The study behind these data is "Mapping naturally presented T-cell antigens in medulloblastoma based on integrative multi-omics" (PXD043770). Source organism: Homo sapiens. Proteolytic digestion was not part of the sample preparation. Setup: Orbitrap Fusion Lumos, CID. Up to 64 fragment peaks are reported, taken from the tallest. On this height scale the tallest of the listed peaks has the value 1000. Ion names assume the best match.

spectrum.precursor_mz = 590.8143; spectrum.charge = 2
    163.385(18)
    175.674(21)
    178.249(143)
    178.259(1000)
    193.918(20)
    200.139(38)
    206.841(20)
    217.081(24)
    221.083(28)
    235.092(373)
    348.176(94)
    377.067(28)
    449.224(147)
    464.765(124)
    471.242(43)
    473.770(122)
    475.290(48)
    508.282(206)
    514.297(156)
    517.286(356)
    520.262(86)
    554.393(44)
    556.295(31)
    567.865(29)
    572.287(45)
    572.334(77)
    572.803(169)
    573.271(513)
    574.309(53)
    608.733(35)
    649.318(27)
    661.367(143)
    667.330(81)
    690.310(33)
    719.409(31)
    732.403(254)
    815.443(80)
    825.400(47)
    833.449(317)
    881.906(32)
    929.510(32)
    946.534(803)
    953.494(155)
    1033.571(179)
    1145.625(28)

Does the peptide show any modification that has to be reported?
None.

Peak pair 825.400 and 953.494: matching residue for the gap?
A gap of 128.094 fits lysine (K), residue mass 128.095.

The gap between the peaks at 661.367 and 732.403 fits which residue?
The peaks are 71.036 apart, matching alanine (A) with residue mass 71.037.

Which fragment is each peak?
946.534,b9
235.092,y2
517.286,b10^2
833.449,b8
732.403,b7
508.282,b10-18^2
1033.571,b10
514.297,b5
953.494,y9
449.224,y4
661.367,b6
464.765,b9-18^2
473.770,b9^2
348.176,y3
520.262,y5
667.330,y6
815.443,b8-18
825.400,y8
200.139,a2
929.510,b9-17
649.318,y6-18
217.081,y2-18

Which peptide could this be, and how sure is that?
NLKGTFATLSE, probability 0.99

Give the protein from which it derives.
Hemoglobin subunit beta (HBB, P68871), residues 81 to 91.

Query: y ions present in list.
y2, y3, y4, y5, y6, y8 and y9.

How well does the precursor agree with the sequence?
Taking 590.8141 as the calculated m/z, the error equals +0.4 ppm.

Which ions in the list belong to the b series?
b5, b6, b7, b8, b9 and b10.